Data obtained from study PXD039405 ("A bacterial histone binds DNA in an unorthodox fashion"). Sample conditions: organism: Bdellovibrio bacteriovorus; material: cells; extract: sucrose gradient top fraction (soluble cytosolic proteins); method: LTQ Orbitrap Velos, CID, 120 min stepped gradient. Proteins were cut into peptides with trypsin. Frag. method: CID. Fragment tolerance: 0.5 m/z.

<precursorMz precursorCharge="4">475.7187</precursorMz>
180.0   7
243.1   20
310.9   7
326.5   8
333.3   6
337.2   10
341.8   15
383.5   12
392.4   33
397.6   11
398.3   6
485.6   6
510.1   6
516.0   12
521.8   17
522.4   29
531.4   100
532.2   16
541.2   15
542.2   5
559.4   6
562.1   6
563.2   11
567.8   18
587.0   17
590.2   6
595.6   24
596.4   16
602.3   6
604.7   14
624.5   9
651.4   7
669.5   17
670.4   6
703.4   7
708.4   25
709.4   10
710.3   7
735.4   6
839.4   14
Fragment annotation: y8+++ = 310.9, b3+ = 337.2, y7++ = 392.4, y10+++ = 397.6, b8++ = 485.6, y9++ = 531.4, y5+ = 541.2, y5+ isotope = 542.2, b9++ = 559.4, b5+ = 563.2, y14+++ = 567.8, y10-H2O++ = 587.0, y6-H2O+ = 651.4, y6+ or y11++ = 669.5, b7+ = 839.4
Call: AQHPEFEMFNQGTHAR
Est. probability: 0.99
Runners-up: none close
Modifications: none; Elemental formula: C82H118N26O25S; Calculated monoisotopic mass: 1898.8482 Da; Mass error: -1.3 ppm; Explained intensity: 49%